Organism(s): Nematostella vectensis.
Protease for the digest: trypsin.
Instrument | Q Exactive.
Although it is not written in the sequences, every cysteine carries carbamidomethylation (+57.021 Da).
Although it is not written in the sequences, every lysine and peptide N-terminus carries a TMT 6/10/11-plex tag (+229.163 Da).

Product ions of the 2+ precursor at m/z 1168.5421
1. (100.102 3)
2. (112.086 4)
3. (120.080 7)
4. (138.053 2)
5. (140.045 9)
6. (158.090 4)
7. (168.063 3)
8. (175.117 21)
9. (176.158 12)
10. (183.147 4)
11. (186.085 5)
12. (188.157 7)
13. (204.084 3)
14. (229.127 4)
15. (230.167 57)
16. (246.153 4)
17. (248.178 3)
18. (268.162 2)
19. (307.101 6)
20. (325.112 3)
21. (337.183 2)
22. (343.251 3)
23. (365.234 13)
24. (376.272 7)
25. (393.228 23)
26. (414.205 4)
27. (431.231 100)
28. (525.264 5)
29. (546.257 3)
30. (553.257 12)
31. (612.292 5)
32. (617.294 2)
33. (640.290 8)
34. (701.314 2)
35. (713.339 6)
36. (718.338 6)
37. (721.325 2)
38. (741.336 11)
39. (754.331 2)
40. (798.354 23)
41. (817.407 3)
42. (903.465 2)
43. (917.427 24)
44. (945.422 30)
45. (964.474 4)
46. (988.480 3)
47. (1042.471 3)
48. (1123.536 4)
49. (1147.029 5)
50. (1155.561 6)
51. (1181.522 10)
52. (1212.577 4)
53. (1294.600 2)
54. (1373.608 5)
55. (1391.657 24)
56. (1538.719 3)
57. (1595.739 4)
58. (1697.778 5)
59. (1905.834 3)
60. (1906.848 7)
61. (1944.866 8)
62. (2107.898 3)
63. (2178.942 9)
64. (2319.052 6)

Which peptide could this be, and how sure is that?
1. YCSTGFPIGCFVTADGQAR [near certain]

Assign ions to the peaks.
imm. R-NH3 = 112.086, imm. F = 120.080, y1-NH3 = 158.090, y1 = 175.117, internal GQ = 186.085, y2-NH3 = 229.127, whole tag = 230.167, y2 = 246.153, internal PIG = 268.162, a1 = 365.234, b1 = 393.228, y4-NH3 = 414.205, y4 = 431.231, a2 = 525.264, y5 = 546.257, b2 = 553.257, a3 = 612.292, y6 = 617.294, b3 = 640.290, y7-NH3 = 701.314, a4 = 713.339, y7 = 718.338, b4 = 741.336, b5 = 798.354, y8 = 817.407, a6 = 917.427, b6 = 945.422, y9 = 964.474, b7 = 1042.471, b8 = 1155.561, y11 = 1181.522, b9 = 1212.577, y12 = 1294.600, y13 = 1391.657, y14 = 1538.719, y15 = 1595.739, b15 = 1905.834, b16-H2O = 1944.866